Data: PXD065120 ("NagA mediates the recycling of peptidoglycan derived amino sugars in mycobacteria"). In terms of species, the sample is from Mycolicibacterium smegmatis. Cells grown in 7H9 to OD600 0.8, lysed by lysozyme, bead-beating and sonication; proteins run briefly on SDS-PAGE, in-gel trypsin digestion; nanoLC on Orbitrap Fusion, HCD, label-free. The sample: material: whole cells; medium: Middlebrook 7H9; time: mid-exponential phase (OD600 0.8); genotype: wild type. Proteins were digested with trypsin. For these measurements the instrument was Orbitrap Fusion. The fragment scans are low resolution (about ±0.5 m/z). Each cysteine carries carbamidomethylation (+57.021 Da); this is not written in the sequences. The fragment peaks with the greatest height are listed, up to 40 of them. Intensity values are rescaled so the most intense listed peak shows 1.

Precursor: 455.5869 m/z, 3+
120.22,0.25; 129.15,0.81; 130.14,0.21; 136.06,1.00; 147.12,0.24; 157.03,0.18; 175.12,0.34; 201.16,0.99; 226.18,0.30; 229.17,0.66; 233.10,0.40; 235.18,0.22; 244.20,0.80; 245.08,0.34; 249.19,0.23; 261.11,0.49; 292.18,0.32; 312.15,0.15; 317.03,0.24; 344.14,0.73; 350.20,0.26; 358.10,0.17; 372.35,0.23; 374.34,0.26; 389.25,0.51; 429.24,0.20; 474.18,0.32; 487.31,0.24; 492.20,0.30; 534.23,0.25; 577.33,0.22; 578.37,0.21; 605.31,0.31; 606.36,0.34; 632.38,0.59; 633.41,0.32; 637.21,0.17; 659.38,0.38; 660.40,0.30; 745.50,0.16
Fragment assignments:
* 147.12 = y1
* 244.20 = y2
* 372.35 = y3
* 632.38 = y5
* 317.03 = y5^2
* 745.50 = y6
* 249.19 = y6^3
* 229.17 = b2
* 344.14 = b3
* 129.15 = y1-H2O
* 226.18 = y2-H2O
* 201.16 = a2
* 429.24 = a4
* 136.06 = imm Y
Likeliest peptide: VEDIYLPYKPK, probability 0.99
Modifications: none
Elemental formula: C66H101N13O18
Theoretical neutral mass: 1363.7388 Da
Precursor error: +0.1 ppm
Share of listed intensity explained: 49%
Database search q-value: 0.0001
Precursor neutral mass: 1363.739 Da
Residues whose order the peaks leave open: V1-E2, I4-Y5, P7-Y8